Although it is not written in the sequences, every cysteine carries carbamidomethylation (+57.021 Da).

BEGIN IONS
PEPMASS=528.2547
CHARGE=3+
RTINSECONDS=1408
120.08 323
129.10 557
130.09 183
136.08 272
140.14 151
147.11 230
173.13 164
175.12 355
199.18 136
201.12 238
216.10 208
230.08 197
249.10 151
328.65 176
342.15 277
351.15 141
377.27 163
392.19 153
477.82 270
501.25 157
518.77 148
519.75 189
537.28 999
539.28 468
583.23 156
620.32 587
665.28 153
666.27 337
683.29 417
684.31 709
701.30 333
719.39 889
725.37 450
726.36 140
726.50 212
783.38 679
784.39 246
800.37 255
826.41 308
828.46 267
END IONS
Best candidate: QHGYNTVVM[+15.9949]GASFR
Match confidence: 90%
Molecular formula: C68H103N21O21S
Calculated mass: 1581.7358 Da
Intensity explained: 59%
Bond coverage: 5 of 13
Measured neutral mass: 1581.742 Da
Fragment matches: {"537.28": "y5", "719.39": "y7-CH4SO", "684.31": "y6", "783.38": "y7", "620.32": "y6-CH4SO", "683.29": "b6-H2O", "175.12": "y1", "701.30": "b6", "120.08": "imm(F)", "342.15": "b6-H2O^2+", "136.08": "imm(Y)", "800.37": "b7", "201.12": "internal-TV", "216.10": "internal-NT", "173.13": "internal-TV-CO", "583.23": "b5-NH3", "392.19": "y7^2+", "249.10": "b2-NH3", "351.15": "b6^2+"}

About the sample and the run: The protease here was trypsin. Which instrument and fragmentation? LTQ Orbitrap Elite and HCD.